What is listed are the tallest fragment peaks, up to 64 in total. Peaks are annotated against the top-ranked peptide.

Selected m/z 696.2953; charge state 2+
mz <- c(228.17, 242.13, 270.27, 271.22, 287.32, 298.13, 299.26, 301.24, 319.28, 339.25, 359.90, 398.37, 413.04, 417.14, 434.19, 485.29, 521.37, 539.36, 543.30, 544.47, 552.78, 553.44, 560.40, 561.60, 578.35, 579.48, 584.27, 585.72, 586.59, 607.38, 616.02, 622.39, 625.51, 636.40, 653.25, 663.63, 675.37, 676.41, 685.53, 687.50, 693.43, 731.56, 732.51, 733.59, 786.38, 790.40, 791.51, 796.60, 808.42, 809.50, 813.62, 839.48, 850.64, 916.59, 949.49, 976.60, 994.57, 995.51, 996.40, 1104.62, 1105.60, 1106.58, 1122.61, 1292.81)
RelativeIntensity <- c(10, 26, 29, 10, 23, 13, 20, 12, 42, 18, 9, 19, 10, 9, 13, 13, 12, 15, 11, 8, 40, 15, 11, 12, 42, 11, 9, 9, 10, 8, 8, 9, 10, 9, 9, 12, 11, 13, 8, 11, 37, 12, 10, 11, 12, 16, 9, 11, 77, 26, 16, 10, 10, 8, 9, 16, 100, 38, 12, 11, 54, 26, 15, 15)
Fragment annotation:
319.28 → y2 +YH
434.19 → y3 +D
521.37 → y4 +S
578.35 → y5 +G
693.43 → y6 +D
808.42 → y7 +D
994.57 → y8 +W
1122.61 → y9 +Q
270.27 → b3 +VGI
398.37 → b4 +Q
301.24 → y2-H2O
675.37 → y6-H2O
790.40 → y7-H2O
687.50 → p-H2O++
579.48 → y5 M+1
791.51 → y7-H2O M+1
809.50 → y7 M+1
995.51 → y8 M+1
Likeliest peptide: VGIQWDDGSDYH
Estimated confidence: high, 99%
Calculated monoisotopic mass: 1390.5790 Da
Mass error: -2.1 ppm

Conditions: Organism(s): Arabidopsis thaliana. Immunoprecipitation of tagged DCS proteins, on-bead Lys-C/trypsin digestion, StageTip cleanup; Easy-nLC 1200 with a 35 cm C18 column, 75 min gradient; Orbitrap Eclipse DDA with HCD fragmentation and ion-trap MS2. Proteins were proteolysed with trypsin. Fragmentation method: HCD. Fragments were measured at unit resolution, so match them within 0.5 m/z.